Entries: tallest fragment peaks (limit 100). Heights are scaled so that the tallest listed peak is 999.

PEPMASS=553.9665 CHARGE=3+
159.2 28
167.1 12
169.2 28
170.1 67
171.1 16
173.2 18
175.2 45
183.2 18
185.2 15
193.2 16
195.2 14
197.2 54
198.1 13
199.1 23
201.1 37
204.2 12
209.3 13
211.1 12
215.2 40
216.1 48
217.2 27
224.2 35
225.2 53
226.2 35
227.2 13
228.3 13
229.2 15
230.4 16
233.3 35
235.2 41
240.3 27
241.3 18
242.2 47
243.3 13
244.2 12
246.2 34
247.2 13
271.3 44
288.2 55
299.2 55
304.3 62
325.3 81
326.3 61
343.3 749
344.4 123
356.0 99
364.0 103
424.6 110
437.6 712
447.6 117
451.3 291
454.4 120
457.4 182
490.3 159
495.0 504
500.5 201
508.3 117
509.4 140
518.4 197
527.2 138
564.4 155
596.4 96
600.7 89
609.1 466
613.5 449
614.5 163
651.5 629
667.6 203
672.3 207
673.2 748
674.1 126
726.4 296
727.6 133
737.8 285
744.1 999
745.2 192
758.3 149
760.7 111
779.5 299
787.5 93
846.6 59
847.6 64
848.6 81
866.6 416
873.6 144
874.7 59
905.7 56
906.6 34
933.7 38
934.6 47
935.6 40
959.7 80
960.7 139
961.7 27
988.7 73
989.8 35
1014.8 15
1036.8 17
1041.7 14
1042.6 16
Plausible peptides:
1) WEKLDN[Deamidated]FINRPVK	90%
Formula: C77H118N20O21
Mass error: -0.2 ppm
Explained intensity: 40%
From protein: Bifunctional ligase/repressor BirA (birA, P06709)
Location: 265-277
Species: Escherichia coli
Precursor neutral mass: 1658.878 Da
Peaks accounted for:
m/z 246.2: y2
m/z 288.2: a2
m/z 325.3: y3-18
m/z 343.3: y3
m/z 364.0: y6^2
m/z 437.6: y7^2
m/z 495.0: y8^2
m/z 596.4: y5-17
m/z 609.1: y10^2
m/z 613.5: y5
m/z 614.5: y5 13C
m/z 672.3: b5
m/z 673.2: y11^2
m/z 737.8: y12^2
m/z 787.5: b6
m/z 873.6: y7
m/z 874.7: y7 13C
m/z 934.6: b7
m/z 988.7: y8
m/z 989.8: y8 13C

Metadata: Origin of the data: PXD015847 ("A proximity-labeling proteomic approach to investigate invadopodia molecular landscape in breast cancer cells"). Sample: Homo sapiens. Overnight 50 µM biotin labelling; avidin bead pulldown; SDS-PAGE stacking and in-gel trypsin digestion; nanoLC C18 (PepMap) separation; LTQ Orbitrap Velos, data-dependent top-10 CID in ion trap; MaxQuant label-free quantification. Digestion was done with trypsin. Source instrument: LTQ Orbitrap Velos. Fragment tolerance: 0.5 m/z.